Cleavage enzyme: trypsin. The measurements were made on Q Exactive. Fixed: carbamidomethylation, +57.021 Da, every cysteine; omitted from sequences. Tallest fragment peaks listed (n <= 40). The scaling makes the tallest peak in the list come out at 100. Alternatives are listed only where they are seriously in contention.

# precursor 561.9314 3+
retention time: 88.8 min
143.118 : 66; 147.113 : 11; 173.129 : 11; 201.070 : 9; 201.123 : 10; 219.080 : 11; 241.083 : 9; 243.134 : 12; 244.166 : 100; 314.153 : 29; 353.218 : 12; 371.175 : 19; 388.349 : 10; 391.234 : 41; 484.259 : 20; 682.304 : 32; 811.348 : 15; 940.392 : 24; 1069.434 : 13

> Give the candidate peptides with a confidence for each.
GIMSILEEECMFPK
Est. probability: 99%

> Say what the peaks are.
| m/z | ion |
|---|---|
| 143.118 | a2 |
| 147.113 | y1 |
| 173.129 | int(SI-CO) |
| 201.070 | int(MS-H2O) |
| 201.123 | int(SI) |
| 219.080 | int(MS) |
| 243.134 | int(LE) |
| 244.166 | y2 |
| 371.175 | b4-H2O |
| 391.234 | y3 |
| 484.259 | b5-H2O |
| 682.304 | y5 |
| 811.348 | y6 |
| 940.392 | y7 |
| 1069.434 | y8 |

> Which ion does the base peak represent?
The signal at m/z 244.166 corresponds to y2, namely the last 2 residues (PK), charge 1+.

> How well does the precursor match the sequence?
theoretical_mz=561.9312; error=+0.3 ppm.

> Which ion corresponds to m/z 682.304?
Assignment for m/z 682.304: y5, i.e. the last 5 residues (CMFPK), charge 1+.